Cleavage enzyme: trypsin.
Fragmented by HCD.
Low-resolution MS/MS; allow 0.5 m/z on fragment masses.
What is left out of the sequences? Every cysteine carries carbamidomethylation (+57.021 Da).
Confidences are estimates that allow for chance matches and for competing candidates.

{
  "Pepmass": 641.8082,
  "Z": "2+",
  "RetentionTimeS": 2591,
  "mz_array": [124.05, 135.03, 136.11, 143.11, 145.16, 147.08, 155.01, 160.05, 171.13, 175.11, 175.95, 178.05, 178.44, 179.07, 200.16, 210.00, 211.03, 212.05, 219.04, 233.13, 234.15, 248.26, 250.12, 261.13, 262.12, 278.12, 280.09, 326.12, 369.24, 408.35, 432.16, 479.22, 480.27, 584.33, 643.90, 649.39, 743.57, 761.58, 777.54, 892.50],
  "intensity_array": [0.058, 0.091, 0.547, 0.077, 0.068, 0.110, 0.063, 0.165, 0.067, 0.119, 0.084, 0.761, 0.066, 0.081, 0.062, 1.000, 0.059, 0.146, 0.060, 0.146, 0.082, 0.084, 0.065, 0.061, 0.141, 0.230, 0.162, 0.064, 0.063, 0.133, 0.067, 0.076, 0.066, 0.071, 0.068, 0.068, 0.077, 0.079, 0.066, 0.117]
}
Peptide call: YNLN[Deamidated]GAGIACTK, probability 98%
Modifications: deamidation on N4
Monoisotopic mass: 1281.6023 Da
Error: -0.4 ppm
Bonds covered: 8 of 11
Peak labels: 147.08 = y1; 248.26 = y2; 250.12 = a2; 261.13 = b2-NH3; 278.12 = b2; 408.35 = y3; 479.22 = y4; 649.39 = y6; 777.54 = y8; 892.50 = y9